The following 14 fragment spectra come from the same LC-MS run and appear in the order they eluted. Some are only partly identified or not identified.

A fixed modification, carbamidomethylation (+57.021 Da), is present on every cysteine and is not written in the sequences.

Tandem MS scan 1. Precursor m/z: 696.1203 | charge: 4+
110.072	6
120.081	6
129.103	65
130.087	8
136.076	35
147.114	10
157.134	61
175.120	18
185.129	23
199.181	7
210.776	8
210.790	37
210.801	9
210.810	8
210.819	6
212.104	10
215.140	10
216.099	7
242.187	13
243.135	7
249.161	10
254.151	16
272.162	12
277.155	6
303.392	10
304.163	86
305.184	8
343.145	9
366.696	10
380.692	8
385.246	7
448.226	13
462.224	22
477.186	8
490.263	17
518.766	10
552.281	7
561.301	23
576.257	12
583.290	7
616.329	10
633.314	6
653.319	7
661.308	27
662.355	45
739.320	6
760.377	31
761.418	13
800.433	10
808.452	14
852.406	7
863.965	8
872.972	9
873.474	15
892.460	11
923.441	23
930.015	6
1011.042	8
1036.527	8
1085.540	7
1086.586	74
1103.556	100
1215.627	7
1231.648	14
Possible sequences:
* ALSDHHVYLEGTLLKPNMVTAGQSAK selected as M+1	99%
Mods: none; Molecular formula: C122H198N34O38S; Intensity explained: 70%; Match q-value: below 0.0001
Labelled peaks:
110.072  imm. H
129.103  y1-H2O
130.087  y1-NH3
136.076  imm. Y
147.114  y1
157.134  a2
185.129  b2
212.104  int PN
215.140  int TL
216.099  int QS
242.187  int LK
243.135  int LE
249.161  int YL-CO
254.151  b3-H2O
272.162  b3
277.155  int YL
305.184  y3
343.145  int PNM
380.692  b7(2+)
385.246  int GTLL
462.224  b8(2+)
477.186  int SDHH
490.263  y5
518.766  b9(2+)
552.281  y11(2+)
561.301  y6
583.290  b10(2+)
616.329  y12(2+)
633.314  a6
653.319  b12-H2O(2+)
661.308  b6
662.355  y7
760.377  b7
761.418  y8
808.452  y16(2+)
863.965  y17-H2O(2+)
872.972  y17(2+)
873.474  y17(2+) M+1
892.460  y9
923.441  b8
1011.042  y19(2+)
1036.527  b9
1085.540  y11-H2O
1103.556  y11
1231.648  y12

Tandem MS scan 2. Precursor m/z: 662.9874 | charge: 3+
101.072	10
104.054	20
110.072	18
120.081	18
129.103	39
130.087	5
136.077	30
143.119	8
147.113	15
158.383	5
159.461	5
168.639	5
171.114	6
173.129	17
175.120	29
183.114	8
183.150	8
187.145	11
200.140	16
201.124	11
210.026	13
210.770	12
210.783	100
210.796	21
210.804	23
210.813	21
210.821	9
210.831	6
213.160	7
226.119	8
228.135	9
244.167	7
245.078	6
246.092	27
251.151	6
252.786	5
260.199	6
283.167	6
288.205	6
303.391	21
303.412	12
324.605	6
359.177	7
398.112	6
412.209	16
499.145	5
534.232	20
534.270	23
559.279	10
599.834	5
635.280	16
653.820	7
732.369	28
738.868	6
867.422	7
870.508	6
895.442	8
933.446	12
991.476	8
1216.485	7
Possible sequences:
* MNILGHMQQGGSPTPFDR selected as M+1	90%
Mods: none; Molecular formula: C84H132N26O26S2; Intensity explained: 23%; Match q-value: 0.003
Labelled peaks:
101.072  imm. Q
104.054  imm. M
110.072  imm. H
120.081  imm. F
175.120  y1
246.092  b2
359.177  b3
534.270  y4
732.369  y6
933.446  y9

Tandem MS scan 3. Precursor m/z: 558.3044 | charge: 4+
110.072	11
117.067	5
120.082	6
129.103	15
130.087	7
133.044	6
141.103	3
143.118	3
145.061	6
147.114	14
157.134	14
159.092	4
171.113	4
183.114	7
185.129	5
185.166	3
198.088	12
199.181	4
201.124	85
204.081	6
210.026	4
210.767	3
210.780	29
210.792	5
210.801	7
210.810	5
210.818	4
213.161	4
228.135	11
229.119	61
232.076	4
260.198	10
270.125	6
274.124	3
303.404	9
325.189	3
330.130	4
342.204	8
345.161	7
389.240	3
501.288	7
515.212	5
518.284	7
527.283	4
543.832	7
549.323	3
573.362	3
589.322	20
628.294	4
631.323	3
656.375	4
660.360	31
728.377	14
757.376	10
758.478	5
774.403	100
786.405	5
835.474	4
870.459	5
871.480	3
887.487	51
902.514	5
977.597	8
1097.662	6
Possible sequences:
* GSALCALEDKSPEIGKEAILK selected as M+1	90%
Mods: only the fixed ones; Molecular formula: C96H165N25O33S; Intensity explained: 13%; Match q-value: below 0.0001
Labelled peaks:
117.067  a2
129.103  y1-H2O
130.087  y1-NH3
133.044  imm. C(cam)
145.061  b2
147.114  y1
198.088  b3-H2O
260.198  y2
573.362  y5
758.478  y7
835.474  y15(2+)
1097.662  y10

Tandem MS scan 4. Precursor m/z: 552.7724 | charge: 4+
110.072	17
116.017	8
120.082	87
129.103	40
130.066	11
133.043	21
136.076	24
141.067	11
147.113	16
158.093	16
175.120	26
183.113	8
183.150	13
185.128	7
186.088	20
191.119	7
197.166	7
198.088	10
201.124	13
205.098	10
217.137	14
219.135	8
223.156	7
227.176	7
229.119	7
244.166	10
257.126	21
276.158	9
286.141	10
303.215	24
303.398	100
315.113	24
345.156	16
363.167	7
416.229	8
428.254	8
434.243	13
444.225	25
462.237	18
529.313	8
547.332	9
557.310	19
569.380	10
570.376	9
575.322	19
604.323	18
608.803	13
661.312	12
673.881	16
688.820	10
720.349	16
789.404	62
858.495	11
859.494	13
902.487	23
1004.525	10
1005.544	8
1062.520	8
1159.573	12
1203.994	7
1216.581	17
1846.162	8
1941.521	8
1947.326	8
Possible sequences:
* FGGTVLANACGPCIGQWDRK selected as M+1	99%
Mods: only the fixed ones; Molecular formula: C95H147N29O28S2; Intensity explained: 48%; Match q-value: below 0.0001
Labelled peaks:
120.082  imm. F
129.103  y1-H2O
133.043  imm. C(cam)
147.113  y1
205.098  b2
257.126  int ANA
303.215  y2
315.113  int CGP
345.156  b4-H2O
363.167  b4
434.243  a5
444.225  b5-H2O
462.237  b5
557.310  b6-H2O
575.322  b6
604.323  y4
608.803  y10(2+)
688.820  y11(2+)
789.404  y6
902.487  y7
1062.520  y8
1159.573  y9

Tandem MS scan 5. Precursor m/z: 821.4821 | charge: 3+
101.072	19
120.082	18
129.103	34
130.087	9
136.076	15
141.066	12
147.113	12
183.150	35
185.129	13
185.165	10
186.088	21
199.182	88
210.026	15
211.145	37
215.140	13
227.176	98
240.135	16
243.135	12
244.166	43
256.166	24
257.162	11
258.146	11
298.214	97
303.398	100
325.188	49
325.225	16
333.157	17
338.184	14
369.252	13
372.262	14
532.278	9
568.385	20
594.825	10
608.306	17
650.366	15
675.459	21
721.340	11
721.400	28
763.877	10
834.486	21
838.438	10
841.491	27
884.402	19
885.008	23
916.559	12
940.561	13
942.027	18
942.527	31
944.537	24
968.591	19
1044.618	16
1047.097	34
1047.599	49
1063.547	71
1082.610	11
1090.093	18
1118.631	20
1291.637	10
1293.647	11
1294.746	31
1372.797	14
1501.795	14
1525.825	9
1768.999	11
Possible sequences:
* ILAAPINPADINTIQGKYPVKPK selected as M+1	98%
Mods: none; Molecular formula: C114H189N29O31; Intensity explained: 51%; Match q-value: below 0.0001
Labelled peaks:
101.072  imm. Q
129.103  y1-H2O
130.087  y1-NH3
136.076  imm. Y
147.113  y1
199.182  a2
227.176  b2
240.135  int AAP
244.166  y2
256.166  int LAA
298.214  b3
325.188  int PIN
325.225  int PVK
369.252  b4
372.262  y3
568.385  y5
608.306  int PINPAD
885.008  y16(2+)
916.559  y8
942.027  y17(2+)
942.527  y17(2+) M+1
1044.618  y9
1047.097  y19(2+)
1047.599  y19(2+) M+1
1082.610  y20(2+)
1372.797  y12
1768.999  y16

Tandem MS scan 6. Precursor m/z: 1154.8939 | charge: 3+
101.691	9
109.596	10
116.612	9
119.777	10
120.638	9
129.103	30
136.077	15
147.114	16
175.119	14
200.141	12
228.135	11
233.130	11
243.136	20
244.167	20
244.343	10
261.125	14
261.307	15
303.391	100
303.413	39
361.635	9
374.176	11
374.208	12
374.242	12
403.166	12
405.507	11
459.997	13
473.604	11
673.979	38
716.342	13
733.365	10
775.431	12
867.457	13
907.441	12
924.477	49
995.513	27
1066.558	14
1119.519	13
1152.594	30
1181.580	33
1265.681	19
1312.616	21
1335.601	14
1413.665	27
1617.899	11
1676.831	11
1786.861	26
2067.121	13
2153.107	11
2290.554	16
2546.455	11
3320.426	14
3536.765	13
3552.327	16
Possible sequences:
* AKCELSSSQQTDINLPYLTMDAAGPQHMNLK selected as M+1	85%
* AKCELSSSQQTDIN(deam)LPYLTMDAAGPQHMNLK	5%
Deamidation and a 13C precursor both add about 1 Da.
Mods: only the fixed ones; Molecular formula: C146H237N41O50S3; Intensity explained: 38%; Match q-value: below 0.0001
Labelled peaks for the leading candidate:
129.103  y1-H2O
136.077  imm. Y
147.114  y1
200.141  b2
374.208  int LPY
374.242  y3
403.166  int CEL
867.457  y7
907.441  y8-NH3
924.477  y8
995.513  y9
1066.558  y10
1119.519  b10
1181.580  y11
1312.616  y12
1335.601  b12
1413.665  y13
1786.861  y16

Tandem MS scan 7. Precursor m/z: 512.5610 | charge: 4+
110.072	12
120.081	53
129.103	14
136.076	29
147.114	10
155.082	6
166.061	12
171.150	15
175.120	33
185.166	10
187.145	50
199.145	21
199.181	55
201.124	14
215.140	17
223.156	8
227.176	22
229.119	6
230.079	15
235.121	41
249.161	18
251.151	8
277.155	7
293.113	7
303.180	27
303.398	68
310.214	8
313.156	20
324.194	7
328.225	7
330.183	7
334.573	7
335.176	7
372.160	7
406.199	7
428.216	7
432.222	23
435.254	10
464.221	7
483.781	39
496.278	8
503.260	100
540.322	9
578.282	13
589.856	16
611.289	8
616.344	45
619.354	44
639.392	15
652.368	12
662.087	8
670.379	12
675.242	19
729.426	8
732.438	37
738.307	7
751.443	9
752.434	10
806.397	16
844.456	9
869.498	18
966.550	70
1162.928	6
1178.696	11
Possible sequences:
* LLTLDNVVVLPHIGSATKR selected as M+1	99%
Mods: none; Molecular formula: C92H160N26O26; Intensity explained: 36%; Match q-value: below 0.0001
Labelled peaks:
110.072  imm. H
175.120  y1
199.181  a2
227.176  b2
310.214  b3-H2O
328.225  b3
428.216  int DNVV
435.254  y8(2+)
483.781  y9(2+)
540.322  y10(2+)
589.856  y11(2+)
619.354  y6
639.392  y12(2+)
652.368  b6-H2O
670.379  b6
732.438  y7
751.443  b7-H2O
869.498  y8
966.550  y9
1178.696  y11

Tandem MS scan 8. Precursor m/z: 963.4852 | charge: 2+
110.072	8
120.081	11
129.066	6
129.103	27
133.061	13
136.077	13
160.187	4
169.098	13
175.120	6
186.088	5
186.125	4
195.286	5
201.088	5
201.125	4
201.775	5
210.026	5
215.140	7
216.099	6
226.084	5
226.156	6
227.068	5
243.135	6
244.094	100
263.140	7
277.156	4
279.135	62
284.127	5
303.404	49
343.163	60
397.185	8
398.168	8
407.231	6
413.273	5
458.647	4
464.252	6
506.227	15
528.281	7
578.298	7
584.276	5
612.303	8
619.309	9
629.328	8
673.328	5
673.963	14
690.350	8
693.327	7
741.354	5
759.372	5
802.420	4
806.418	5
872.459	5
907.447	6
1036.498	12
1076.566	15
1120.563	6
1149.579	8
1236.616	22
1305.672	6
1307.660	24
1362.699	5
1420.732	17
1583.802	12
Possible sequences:
* DQVYLASLETLDNGKPY	99%
Mods: none; Molecular formula: C86H132N20O30; Intensity explained: 63%; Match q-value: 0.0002; Peptide ends: one end was not made by the enzyme
Labelled peaks:
136.077  imm. Y
186.125  int GK
201.125  int SL
215.140  int TL
216.099  a2
226.084  b2-H2O
226.156  int KP
227.068  b2-NH3
243.135  int LE
244.094  b2
263.140  int VY
277.156  int YL
279.135  y2
343.163  b3
407.231  y3
464.252  y4
506.227  b4
578.298  y5
619.309  b5
673.328  b6-NH3
690.350  b6
693.327  y6
759.372  b7-H2O
872.459  b8-H2O
907.447  y8
1036.498  y9
1120.563  b10
1149.579  y10
1236.616  y11
1307.660  y12
1420.732  y13
1583.802  y14

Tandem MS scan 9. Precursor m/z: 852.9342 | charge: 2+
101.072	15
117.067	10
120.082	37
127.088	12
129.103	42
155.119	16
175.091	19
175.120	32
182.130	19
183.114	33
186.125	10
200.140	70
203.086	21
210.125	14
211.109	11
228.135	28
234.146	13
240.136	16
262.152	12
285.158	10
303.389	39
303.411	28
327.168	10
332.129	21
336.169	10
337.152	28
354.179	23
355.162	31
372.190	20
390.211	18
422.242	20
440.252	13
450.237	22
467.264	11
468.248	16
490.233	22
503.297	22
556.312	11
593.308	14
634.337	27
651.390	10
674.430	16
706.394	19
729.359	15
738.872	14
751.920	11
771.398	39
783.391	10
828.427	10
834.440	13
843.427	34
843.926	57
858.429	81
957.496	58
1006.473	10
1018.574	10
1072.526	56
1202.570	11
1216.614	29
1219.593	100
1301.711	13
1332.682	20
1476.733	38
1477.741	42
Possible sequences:
* QVGSIFDVSHMLQSR selected as M+1	99%
Mods: none; Molecular formula: C73H118N22O23S; Intensity explained: 62%; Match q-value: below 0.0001
Labelled peaks:
101.072  a1
120.082  imm. F
175.120  y1
200.140  a2
210.125  b2-H2O
211.109  b2-NH3
228.135  b2
262.152  y2
285.158  b3
354.179  b4-H2O
355.162  b4-NH3
372.190  b4
390.211  y3
467.264  b5-H2O
468.248  b5-NH3
503.297  y4
634.337  y5
729.359  b7-H2O
738.872  y13(2+)
771.398  y6
828.427  b8-H2O
843.427  prec-H2O(2+)
843.926  prec-NH3(2+)
858.429  y7
957.496  y8
1072.526  y9
1202.570  y10-NH3
1219.593  y10
1332.682  y11
1476.733  y13
1477.741  y13 M+1

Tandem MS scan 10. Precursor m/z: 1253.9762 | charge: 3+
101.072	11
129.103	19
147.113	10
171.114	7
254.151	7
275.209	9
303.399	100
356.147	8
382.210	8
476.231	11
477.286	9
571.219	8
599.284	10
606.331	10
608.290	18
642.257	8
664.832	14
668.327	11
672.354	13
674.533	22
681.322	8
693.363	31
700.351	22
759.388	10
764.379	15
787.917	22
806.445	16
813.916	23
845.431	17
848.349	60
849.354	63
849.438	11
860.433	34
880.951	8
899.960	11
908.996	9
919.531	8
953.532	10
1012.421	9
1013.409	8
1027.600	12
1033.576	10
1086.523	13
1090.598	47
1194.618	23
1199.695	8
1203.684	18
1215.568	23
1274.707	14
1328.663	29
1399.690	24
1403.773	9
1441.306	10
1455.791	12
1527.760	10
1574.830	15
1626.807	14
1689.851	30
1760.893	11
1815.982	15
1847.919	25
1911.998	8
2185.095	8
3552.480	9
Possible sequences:
* TMSRPVSTPEEIAQVATISAN(deam)GDQAIGNLISEAMKK selected as M+1	90%
Mods: deamidation on N21; Molecular formula: C158H268N44O57S2; Intensity explained: 62%
Labelled peaks:
101.072  imm. Q
129.103  y1-H2O
147.113  y1
171.114  int VA
275.209  y2
356.147  int PEE
476.231  b4
477.286  y4
599.284  b11-H2O(2+)
606.331  y5
608.290  b11(2+)
664.832  b12(2+)
668.327  int PEEIAQ
672.354  b6
693.363  y6
700.351  b13(2+)
759.388  b7
764.379  b14(2+)
787.917  y15(2+)
806.445  y7
813.916  b15(2+)
845.431  y16(2+)
849.438  b16(2+)
860.433  b8
880.951  y17(2+)
899.960  b17(2+)
919.531  y8
1033.576  y9
1086.523  b10
1090.598  y10
1203.684  y11
1215.568  b11
1274.707  y12
1328.663  b12
1399.690  b13
1527.760  b14
1574.830  y15
1626.807  b15
1689.851  y16
1760.893  y17
1847.919  y18
1911.998  b18
2185.095  b21

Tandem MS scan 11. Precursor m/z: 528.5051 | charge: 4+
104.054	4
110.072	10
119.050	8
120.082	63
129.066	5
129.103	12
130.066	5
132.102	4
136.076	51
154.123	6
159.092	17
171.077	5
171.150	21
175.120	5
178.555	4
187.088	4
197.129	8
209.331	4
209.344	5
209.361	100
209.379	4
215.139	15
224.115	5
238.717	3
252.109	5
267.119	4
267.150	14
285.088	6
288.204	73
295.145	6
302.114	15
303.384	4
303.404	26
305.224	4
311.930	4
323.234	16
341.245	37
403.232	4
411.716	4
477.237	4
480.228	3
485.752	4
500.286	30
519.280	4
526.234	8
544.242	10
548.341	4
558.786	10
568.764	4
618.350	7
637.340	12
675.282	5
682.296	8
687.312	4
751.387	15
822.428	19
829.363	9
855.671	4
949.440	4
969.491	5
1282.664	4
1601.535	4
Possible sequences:
* EIWDMYGVFFANHPDLR selected as M+1	99%
Mods: none; Molecular formula: C99H136N24O26S; Intensity explained: 53%; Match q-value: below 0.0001
Labelled peaks:
104.054  imm. M
110.072  imm. H
120.082  imm. F
136.076  imm. Y
159.092  imm. W
175.120  y1
215.139  a2
224.115  int NH-CO
252.109  int NH
267.150  int FF-CO
288.204  y2
295.145  int FF
302.114  int WD
403.232  y3
411.716  y7(2+)
480.228  int FFAN
500.286  y4
526.234  b4-H2O
544.242  b4
558.786  y9(2+)
637.340  y5
675.282  b5
751.387  y6
822.428  y7
969.491  y8

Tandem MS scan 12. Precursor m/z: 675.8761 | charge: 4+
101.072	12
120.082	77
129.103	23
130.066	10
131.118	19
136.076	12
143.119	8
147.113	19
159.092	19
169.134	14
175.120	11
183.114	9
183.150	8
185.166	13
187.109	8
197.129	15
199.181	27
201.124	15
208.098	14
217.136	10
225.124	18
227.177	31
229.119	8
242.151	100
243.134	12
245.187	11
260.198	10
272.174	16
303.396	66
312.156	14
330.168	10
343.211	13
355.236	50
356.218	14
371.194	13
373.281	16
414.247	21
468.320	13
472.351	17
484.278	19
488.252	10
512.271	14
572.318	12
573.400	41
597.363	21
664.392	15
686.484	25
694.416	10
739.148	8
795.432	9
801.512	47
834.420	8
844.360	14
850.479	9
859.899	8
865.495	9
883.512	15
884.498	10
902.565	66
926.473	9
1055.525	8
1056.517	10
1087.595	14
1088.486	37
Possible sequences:
* LQLLEPFDKWNGQDLTDLTVLIK selected as M+1	90%
* LQLLEPFDKWN(deam)GQDLTDLTVLIK	5%
Deamidation and a 13C precursor both add about 1 Da.
Mods: none; Molecular formula: C125H199N29O37; Intensity explained: 61%; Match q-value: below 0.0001
Labelled peaks for the leading candidate:
101.072  imm. Q
120.082  imm. F
129.103  y1-H2O
147.113  y1
159.092  imm. W
183.114  int TV-H2O
199.181  int LL-CO
201.124  int TV
225.124  b2-NH3
227.177  int LL
229.119  int DL
242.151  b2
243.134  int LE
260.198  y2
312.156  int DLT-H2O
330.168  int DLT
355.236  b3
356.218  int LLE
373.281  y3
468.320  b4
472.351  y4
484.278  int QLLE
488.252  int PFDK
573.400  y5
597.363  b5
686.484  y6
694.416  b6
801.512  y7
902.565  y8
1055.525  b18-NH3(2+)

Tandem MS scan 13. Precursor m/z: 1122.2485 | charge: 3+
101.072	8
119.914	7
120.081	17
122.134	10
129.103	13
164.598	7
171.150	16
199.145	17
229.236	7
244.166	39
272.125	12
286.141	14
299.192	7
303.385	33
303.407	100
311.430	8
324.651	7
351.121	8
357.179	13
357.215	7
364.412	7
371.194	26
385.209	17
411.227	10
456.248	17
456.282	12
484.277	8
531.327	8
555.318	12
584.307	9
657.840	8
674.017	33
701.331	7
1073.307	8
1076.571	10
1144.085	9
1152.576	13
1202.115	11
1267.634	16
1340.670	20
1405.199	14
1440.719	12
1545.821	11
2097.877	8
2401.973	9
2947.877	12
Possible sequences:
* VVGDLAQFMVQN(deam)DLTADQVLERAEELSFPK selected as M+1	65%
* VVGDLAQFMVQ(deam)NDLTADQVLERAEELSFPK selected as M+1	20%
* anything else	15%
Labelled peaks for the leading candidate:
101.072  imm. Q
120.081  imm. F
129.103  y1-H2O
171.150  a2
199.145  b2
244.166  y2
272.125  int VGD
286.141  int GDL
357.179  int GDLA
371.194  b4
385.209  int VGDL
456.248  int DQVL
456.282  a5
484.277  b5
555.318  b6
1076.571  y9
1152.576  y20(2+)
1202.115  y21(2+)
1267.634  y22(2+)
1405.199  y24(2+)
1440.719  y25(2+)
1545.821  y13

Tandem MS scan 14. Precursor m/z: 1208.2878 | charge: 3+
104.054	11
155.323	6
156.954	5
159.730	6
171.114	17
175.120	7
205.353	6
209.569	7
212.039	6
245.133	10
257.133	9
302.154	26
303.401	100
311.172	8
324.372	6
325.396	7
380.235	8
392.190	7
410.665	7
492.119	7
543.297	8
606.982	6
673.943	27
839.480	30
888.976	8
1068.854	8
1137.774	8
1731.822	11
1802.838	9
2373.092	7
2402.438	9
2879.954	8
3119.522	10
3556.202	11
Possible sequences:
* AVMLGAQSLMLGYADVVVAGGMESMSNVPYYLKR selected as M+2	60%
* anything else	40%
Labelled peaks:
104.054  imm. M
171.114  b2
175.120  y1
302.154  b3
311.172  int NVP
543.297  b6
839.480  y6
1731.822  y15

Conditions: Taxon: Drosophila melanogaster. The digest was prepared with trypsin. The data were collected using HCD fragmentation.